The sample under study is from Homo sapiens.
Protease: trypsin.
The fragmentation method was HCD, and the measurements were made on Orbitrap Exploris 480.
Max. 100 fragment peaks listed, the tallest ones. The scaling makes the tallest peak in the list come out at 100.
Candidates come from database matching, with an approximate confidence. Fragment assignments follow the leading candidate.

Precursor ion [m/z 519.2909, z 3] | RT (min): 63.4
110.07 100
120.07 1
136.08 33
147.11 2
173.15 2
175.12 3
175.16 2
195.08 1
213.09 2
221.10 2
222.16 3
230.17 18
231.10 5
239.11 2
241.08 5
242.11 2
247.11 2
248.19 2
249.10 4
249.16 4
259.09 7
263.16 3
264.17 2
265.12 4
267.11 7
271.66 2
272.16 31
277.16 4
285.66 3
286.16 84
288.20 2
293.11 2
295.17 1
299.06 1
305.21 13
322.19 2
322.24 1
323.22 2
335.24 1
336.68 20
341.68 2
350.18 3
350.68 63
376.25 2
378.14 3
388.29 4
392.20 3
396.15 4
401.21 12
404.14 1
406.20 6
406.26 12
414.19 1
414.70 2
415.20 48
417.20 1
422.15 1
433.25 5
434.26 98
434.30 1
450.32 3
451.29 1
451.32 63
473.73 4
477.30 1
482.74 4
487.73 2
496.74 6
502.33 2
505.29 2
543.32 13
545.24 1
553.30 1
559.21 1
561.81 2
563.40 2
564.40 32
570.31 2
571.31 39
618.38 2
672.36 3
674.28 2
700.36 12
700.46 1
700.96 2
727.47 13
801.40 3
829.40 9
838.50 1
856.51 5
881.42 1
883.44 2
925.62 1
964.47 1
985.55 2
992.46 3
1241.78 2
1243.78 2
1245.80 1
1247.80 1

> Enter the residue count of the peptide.
Residues: 7.

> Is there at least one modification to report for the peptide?
Yes, it has a TMTpro tag on the N-terminus and a TMTpro tag on K7.

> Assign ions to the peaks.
{"110.07": "imm(H)", "136.08": "imm(Y)", "231.10": "EE-CO internal", "239.11": "HE-CO internal", "241.08": "EE-H2O internal", "249.10": "HE-H2O internal", "259.09": "EE internal", "265.12": "EY-CO internal", "267.11": "HE internal", "277.16": "b(2)-H2O++", "286.16": "b(2)++", "293.11": "EY internal", "305.21": "cleaved tag", "341.68": "b(3)-H2O++", "350.68": "b(3)++", "378.14": "HEE-H2O internal", "396.15": "HEE internal", "404.14": "EEY-H2O internal", "406.20": "b(4)-H2O++", "406.26": "a(1)+", "415.20": "b(4)++", "422.15": "EEY internal", "434.26": "b(1)+", "434.30": "y(1)-NH3+", "451.32": "y(1)+", "487.73": "b(5)-H2O++", "496.74": "b(5)++", "543.32": "a(2)+", "553.30": "b(2)-H2O+", "559.21": "HEEY internal", "561.81": "y(6)++", "564.40": "y(2)+", "571.31": "b(2)+", "672.36": "a(3)+", "700.36": "b(3)+", "727.47": "y(3)+", "801.40": "a(4)+", "829.40": "b(4)+", "838.50": "y(4)-H2O+", "856.51": "y(4)+", "964.47": "a(5)+", "985.55": "y(5)+", "992.46": "b(5)+"}

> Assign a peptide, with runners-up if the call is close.
1) (tmtpro)-EHEEYLK(tmtpro): 99%

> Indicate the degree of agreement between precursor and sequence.
The calculated m/z equals 519.2919; accordingly, the error equals -1.9 ppm.

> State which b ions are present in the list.
b1, b2, b3, b4 and b5.

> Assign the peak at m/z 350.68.
The ion b(3)++ accounts for m/z 350.68: the first 3 residues (EHE), charge 2+.